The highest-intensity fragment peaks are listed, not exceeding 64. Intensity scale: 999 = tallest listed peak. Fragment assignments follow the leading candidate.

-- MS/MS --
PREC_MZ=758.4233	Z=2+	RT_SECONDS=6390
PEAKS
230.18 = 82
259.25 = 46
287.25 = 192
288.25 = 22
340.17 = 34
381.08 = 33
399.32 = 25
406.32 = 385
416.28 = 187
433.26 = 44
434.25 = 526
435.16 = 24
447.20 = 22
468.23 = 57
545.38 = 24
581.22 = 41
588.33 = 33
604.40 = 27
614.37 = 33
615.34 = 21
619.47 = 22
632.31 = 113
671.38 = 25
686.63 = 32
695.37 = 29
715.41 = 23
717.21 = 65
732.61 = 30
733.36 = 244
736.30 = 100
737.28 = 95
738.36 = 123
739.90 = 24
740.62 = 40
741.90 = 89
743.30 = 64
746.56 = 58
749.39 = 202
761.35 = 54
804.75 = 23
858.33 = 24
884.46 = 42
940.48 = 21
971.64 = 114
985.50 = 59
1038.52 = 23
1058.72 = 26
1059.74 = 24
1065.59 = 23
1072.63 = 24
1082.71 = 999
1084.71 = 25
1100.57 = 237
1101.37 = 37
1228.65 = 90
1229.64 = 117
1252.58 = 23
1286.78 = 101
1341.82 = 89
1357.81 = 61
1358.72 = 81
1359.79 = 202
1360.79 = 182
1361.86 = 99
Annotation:
259.25	a1+
287.25	b1+
288.25	y2+
399.32	y3-NH3+
406.32	a2+
416.28	y3+ or b2-H2O+
434.25	b2+
435.16	b2+ isotope
545.38	y4+
604.40	a4+
614.37	b4-H2O+
632.31	b4+
738.36	y6-NH3+
749.39	precursor-H2O++
761.35	b5+
858.33	b6+
884.46	y7+
971.64	b7+
985.50	y8+
1065.59	y9-NH3+
1072.63	a8+
1082.71	y9+
1100.57	b8+
1101.37	b8+ isotope
1228.65	b9+
1229.64	y10+
1341.82	b10+
Matches:
1. [TMT6plex]-GFPTEPLEQLR	almost certain
Calculated monoisotopic mass: 1514.8296 Da
Explained intensity: 64%
Cleavages seen: 10 of 10
Organism: Paratrimastix pyriformis
Precursor neutral mass: 1514.832 Da
Residues the ladder does not order: none

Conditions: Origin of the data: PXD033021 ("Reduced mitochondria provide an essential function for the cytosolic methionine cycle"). The biological source of the sample is Paratrimastix pyriformis. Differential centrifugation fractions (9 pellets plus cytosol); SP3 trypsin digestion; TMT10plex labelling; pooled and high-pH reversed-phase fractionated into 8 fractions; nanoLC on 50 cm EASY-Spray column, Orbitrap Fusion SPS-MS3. Sample conditions: material: cells; tmt channels: differential centrifugation subcellular fractions (LOPIT). Digestion of the proteins employed trypsin. Instrument and fragmentation method: Orbitrap Fusion, CID. Expect fragment mass errors of up to 0.5 m/z.